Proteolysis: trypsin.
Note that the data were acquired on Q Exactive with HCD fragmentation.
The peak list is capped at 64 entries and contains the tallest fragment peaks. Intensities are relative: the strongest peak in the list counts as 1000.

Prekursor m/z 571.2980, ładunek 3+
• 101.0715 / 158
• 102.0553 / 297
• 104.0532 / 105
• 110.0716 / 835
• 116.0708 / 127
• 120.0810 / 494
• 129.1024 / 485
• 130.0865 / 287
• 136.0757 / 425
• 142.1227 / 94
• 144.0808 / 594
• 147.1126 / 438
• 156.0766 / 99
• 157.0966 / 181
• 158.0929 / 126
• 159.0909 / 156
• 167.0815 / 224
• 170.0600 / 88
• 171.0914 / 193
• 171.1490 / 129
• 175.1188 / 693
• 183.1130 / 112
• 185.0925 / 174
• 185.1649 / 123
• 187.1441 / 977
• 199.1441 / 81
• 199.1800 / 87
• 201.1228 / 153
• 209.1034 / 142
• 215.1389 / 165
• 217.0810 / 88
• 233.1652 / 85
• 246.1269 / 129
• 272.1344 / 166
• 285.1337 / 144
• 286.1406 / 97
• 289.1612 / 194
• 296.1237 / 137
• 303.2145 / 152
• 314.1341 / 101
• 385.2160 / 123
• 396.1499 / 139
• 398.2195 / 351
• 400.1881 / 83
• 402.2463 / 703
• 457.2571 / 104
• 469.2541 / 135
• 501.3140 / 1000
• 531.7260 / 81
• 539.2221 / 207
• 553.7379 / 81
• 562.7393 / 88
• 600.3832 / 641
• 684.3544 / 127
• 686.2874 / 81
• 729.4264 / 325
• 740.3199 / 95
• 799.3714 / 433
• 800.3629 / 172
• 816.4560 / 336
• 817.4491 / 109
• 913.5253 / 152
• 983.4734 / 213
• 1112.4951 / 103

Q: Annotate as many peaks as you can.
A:
175.1188  y1
289.1612  y2
402.2463  y3
501.3140  y4
600.3832  y5
729.4264  y6
816.4560  y7
457.2571  y8^2
398.2195  b3
469.2541  b4
684.3544  b6
799.3714  b7
400.1881  b7^2
1112.4951  b10
158.0929  y1-NH3
272.1344  y2-NH3
385.2160  y3-NH3
233.1652  a2
157.0966  internal-PS-CO
167.0815  internal-PS-H2O
171.1490  internal-VV-CO
185.0925  internal-PS
199.1441  internal-VV
209.1034  internal-HA
217.0810  internal-TD
285.1337  internal-FH
296.1237  internal-TDP-H2O
314.1341  internal-TDP
102.0553  E immonium
110.0716  H immonium
120.0810  F immonium

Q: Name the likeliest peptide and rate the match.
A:
- IFHANTDPSEVVLNR 99%

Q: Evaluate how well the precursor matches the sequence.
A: theoretical_mz=571.2969; error=+1.9 ppm.